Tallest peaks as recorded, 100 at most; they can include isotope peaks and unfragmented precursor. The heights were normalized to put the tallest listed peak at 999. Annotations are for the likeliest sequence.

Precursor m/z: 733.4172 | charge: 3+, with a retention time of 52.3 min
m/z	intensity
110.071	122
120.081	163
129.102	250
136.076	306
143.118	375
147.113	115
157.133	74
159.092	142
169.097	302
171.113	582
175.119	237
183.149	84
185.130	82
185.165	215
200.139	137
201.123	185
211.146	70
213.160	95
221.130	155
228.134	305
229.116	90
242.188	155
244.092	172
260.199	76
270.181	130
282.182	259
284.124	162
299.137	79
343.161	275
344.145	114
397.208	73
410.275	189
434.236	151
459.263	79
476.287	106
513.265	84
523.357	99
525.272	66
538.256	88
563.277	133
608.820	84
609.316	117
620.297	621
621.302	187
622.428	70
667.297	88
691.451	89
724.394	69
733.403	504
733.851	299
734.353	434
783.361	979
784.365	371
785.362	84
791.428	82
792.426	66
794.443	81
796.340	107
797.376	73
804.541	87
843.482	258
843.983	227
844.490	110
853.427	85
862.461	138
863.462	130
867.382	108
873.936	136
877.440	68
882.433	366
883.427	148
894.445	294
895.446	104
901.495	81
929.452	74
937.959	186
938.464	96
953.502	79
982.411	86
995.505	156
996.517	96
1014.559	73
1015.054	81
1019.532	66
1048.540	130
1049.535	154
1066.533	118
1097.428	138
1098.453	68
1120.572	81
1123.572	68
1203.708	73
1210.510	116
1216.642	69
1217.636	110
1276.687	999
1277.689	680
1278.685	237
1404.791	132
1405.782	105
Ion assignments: 136.076 -> immonium Y, 143.118 -> a2, 157.133 -> int AL-CO, 169.097 -> int PA, 171.113 -> b2, 175.119 -> y1, 183.149 -> int PL-CO, 185.130 -> int AL, 185.165 -> int LV-CO, 200.139 -> int VQ-CO, 211.146 -> int PL, 213.160 -> int LV, 228.134 -> int VQ, 242.188 -> a3, 244.092 -> int QD, 270.181 -> b3, 282.182 -> int PAL, 284.124 -> int DPA, 343.161 -> int VQD, 397.208 -> int DPAL, 410.275 -> int PALK, 434.236 -> y4, 513.265 -> b5, 525.272 -> y10-NH3 2+, 563.277 -> y5, 620.297 -> y6, 621.302 -> y6 iso1, 783.361 -> y7, 784.365 -> y7 iso1, 785.362 -> y7 iso2, 794.443 -> b8, 843.482 -> y16 2+, 843.983 -> y16 2+ iso1, 844.490 -> y16 2+ iso2, 882.433 -> y8, 995.505 -> y9, 1014.559 -> y19 2+, 1015.054 -> y19 2+ iso1, 1048.540 -> y10-H2O, 1049.535 -> y10-NH3, 1203.708 -> b12, 1276.687 -> y12, 1277.689 -> y12 iso1, 1278.685 -> y12 iso2, 1404.791 -> y13
Candidate: AVVQDPALKPLALVYGEATSR, probability 90%
Modifications: none; Calculated mass: 2197.2107 Da; Intensity explained: 61%; Bonds covered: 12 of 20; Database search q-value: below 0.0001; Source protein: Carbonic anhydrase 2 (CA2, P00921); Residues: 37-57; Protein's organism: Bos taurus; Neutral mass: 2197.230 Da; Order not fixed by the main ion series: A1-V2, Q4-D5, P6-L8, P10-A12, A18-S20

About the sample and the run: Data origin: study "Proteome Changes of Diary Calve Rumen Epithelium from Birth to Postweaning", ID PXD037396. Sample species: Bos taurus. Conditions of this sample: strain: Holstein; material: rumen epithelium. Digestion was done with trypsin. These are HCD spectra acquired on Q Exactive HF.